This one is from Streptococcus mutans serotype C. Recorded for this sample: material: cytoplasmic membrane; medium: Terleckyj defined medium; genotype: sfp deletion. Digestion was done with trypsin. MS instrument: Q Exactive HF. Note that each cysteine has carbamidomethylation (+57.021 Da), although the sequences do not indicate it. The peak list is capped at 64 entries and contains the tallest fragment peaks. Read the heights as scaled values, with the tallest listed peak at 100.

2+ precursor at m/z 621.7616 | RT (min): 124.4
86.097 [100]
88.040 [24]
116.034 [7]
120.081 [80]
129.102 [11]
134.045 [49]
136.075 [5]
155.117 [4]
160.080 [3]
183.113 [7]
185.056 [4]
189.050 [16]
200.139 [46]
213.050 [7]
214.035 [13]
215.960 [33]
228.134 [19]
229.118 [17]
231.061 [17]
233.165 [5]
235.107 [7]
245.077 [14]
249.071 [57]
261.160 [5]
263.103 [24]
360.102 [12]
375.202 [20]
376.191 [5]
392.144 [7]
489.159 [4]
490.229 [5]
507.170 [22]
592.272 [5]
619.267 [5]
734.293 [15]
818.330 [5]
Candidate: NLFDEDFLDD
Chance of being right: 99%
Mods: none; Molecular formula: C55H75N11O22; Monoisotopic mass: 1241.5088 Da; Error: -0.1 ppm; Intensity explained: 82%; Cleavages seen: 7 of 9; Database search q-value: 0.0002; Organism: Streptococcus mutans; Residues whose order the peaks leave open: N1-L2, F7-L8
Peak assignments: 86.097: imm(L/I) | 88.040: imm(D) | 116.034: y1-H2O | 120.081: imm(F) | 134.045: y1 | 200.139: a2 | 228.134: b2 | 229.118: int. LD | 231.061: y2-H2O | 233.165: int. LF-CO | 235.107: int. FD-CO | 245.077: int. DE | 249.071: y2 | 261.160: int. LF | 263.103: int. FD | 360.102: int. DED | 375.202: b3 | 392.144: int. FDE | 490.229: b4 | 507.170: int. FDED | 619.267: b5 | 734.293: b6